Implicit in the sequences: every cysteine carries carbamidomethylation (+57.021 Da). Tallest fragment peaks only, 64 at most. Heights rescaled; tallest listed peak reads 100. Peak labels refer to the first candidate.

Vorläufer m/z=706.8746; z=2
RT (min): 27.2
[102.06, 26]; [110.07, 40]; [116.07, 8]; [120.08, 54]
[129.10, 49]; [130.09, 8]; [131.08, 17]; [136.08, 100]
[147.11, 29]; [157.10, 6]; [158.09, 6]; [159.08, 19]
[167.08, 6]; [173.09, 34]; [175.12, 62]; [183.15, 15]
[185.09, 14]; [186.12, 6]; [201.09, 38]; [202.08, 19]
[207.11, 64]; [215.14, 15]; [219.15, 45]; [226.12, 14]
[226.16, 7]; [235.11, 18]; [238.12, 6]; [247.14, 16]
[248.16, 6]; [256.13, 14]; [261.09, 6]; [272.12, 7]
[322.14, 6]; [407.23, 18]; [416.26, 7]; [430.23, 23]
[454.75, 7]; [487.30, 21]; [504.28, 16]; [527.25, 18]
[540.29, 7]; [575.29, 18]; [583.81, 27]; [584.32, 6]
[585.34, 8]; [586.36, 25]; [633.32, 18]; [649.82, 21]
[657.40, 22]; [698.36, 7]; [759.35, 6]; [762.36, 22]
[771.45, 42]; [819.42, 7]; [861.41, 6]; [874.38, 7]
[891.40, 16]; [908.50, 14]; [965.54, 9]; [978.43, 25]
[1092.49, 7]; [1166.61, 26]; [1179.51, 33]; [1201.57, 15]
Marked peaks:
| m/z | ion |
|---|---|
| 175.12 | y1 +R |
| 416.26 | y3 +LQ |
| 487.30 | y4 +A |
| 586.36 | y5 +V |
| 657.40 | y6 +A |
| 771.45 | y7 +N |
| 908.50 | y8 +H |
| 454.75 | y8++ |
| 965.54 | y9 +G |
| 540.29 | y10++ +N |
| 1166.61 | y11 +S |
| 583.81 | y11++ |
| 247.14 | b2 +FV |
| 158.09 | y1-NH3 |
| 575.29 | y11-NH3++ |
| 219.15 | a2 |
| 698.36 | precursor-NH3++ |
| 110.07 | immonium H |
| 120.08 | immonium F |
Candidates, best first:
1. FVSNGHNAVALQR 0.99
Chemical formula: C61H97N21O18
Precursor error: +1.8 ppm
Matched intensity: 35%
Cleavages seen: 10 of 12
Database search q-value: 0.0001
Protein match: Uncharacterized protein (PANT1444_LOCUS16853, A0A7S0F3G3)
Position in protein: 159-171
Organism: Phaeocystis antarctica
Residues the ladder does not order: F1-V2, L11-Q12

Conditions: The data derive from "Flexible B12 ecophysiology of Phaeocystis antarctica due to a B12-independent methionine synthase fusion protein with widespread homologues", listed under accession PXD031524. Taxon: Phaeocystis antarctica. Protease used: trypsin. Data were collected on Q Exactive.